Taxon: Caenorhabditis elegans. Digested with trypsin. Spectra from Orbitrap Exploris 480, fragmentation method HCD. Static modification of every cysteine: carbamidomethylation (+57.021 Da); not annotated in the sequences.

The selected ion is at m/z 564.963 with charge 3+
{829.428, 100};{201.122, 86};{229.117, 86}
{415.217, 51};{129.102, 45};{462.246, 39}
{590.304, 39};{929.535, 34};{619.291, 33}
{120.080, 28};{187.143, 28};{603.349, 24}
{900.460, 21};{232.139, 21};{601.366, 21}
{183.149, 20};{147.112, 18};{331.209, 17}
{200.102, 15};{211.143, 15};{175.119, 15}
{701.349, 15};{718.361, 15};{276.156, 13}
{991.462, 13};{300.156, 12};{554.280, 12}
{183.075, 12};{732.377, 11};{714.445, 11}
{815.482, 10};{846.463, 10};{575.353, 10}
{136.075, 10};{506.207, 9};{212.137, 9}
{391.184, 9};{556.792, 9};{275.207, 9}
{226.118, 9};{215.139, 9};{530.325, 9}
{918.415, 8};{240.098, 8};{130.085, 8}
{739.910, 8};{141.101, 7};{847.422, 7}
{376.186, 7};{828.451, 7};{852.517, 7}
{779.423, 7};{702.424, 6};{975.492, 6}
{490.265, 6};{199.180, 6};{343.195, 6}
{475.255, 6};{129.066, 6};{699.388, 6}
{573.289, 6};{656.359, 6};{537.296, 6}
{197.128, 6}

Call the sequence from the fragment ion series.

With a charge of 3+, the precursor at m/z 564.963 amounts to 1691.867 Da as a neutral molecule.

Reading from the C-terminal end, the y series starts at water plus a proton (19.018):
y1 175.119: +156.101 = R
y2 232.139: +57.020 = G
y3 331.209: +99.070 = V
y4 462.246: +131.037 = M
y5 590.304: +128.058 = Q
y6 718.361: +128.057 = Q
y7 847.422: +129.061 = E
y9 991.462: +144.040 = a gap (could be G + S, in either order)
Last y ion to whole peptide (MH+): 701.41 = a stretch of undetermined residues

b ladder as read from the N-terminus, with a proton (1.007) as the base:
b(n) 343.195: +342.188 = a gap (could be R + W, in either order)
b(n) 490.265: +147.070 = F
b(n) 603.349: +113.084 = L/I
b(n) 702.424: +99.075 = V
b(n) 846.463: +144.039 = a gap (could be G + S, in either order)

These steps get as far as [342.188 Da]FLV[144.039 Da]EQQMVGR, leaving the gaps open. Read L as L or I.

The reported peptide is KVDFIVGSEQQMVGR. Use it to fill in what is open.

342.188 = KVD (calculated 342.190)
144.039 = GS (calculated 144.053)
Whole peptide: calculated 1691.866 Da, measured 1691.867.

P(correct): 99%
Peak annotations:
120.080 → Imm-F
175.119 → y1
211.143 → b2-17
232.139 → y2
331.209 → y3
343.195 → b3
376.186 → int(DFI)
462.246 → y4
475.255 → int(VDFI)
490.265 → b4
573.289 → y5-17
575.353 → a5
590.304 → y5
603.349 → b5
701.349 → y6-17
702.424 → b6
718.361 → y6
828.451 → b8-18
846.463 → b8
847.422 → y7
991.462 → y9